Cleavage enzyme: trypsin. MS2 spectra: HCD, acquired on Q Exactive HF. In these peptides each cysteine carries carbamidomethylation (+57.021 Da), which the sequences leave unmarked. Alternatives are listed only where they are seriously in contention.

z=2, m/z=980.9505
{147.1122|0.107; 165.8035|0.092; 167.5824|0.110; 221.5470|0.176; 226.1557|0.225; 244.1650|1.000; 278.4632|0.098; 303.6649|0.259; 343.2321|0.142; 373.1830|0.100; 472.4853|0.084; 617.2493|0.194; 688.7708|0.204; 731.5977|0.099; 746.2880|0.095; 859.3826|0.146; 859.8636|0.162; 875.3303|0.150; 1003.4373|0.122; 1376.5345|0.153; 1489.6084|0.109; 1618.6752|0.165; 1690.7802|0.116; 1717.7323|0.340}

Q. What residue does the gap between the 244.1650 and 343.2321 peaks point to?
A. Difference 99.0671, in line with valine (V) (residue mass 99.0684).

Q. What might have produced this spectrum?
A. RSEEDEEKEEDIEVPK
ID confidence: 98%

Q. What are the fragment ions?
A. 147.1122 is y1, 226.1557 is y2-H2O, 244.1650 is y2, 343.2321 is y3, 373.1830 is b3, 617.2493 is b5, 688.7708 is b11 2+, 746.2880 is b6, 859.3826 is b14 2+, 875.3303 is b7, 1003.4373 is b8, 1376.5345 is b11, 1489.6084 is b12, 1618.6752 is b13, 1717.7323 is b14

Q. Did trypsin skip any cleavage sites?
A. 2, namely after R1 and K8.

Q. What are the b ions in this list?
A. b3, b5, b6, b7, b8, b11, b12, b13 and b14.

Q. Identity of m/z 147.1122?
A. At m/z 147.1122 the ion is y1, which denotes the last residue (K), charge 1+.